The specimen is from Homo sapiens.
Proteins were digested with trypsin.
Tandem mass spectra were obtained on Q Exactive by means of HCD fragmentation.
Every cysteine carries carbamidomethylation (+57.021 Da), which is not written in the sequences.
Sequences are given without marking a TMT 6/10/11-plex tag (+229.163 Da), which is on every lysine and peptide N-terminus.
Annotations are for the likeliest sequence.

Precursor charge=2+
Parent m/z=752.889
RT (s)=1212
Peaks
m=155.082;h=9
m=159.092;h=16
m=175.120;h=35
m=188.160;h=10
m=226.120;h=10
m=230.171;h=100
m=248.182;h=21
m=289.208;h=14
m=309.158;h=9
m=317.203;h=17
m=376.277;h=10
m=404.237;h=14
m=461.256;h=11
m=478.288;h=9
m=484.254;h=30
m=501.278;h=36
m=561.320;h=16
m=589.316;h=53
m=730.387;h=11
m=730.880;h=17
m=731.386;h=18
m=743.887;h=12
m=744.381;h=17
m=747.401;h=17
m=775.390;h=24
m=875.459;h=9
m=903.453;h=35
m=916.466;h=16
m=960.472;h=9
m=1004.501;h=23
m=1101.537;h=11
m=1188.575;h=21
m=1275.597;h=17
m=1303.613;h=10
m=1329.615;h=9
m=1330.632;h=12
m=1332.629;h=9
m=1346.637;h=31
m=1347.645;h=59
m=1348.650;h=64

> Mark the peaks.
175.120 y1 +R
501.278 y5
730.387 y7 +QT
916.466 y8 +W
1188.575 y11 +SGQ
317.203 b1 +S
404.237 b2 +S
461.256 b3 +G
589.316 b4 +Q
775.390 b5 +W
903.453 b6 +Q
1004.501 b7 +T
484.254 y5-NH3
289.208 a1
561.320 a4
747.401 a5
875.459 a6
743.887 precursor-H2O++
744.381 precursor-NH3++
155.082 internal PG
226.120 internal PGA
159.092 imm(W)
230.171 tag ion

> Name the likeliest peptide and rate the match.
  SSGQWQTPGATR: secure, 99%

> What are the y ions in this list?
y1, y5, y7, y8 and y11.

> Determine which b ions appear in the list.
b1, b2, b3, b4, b5, b6 and b7.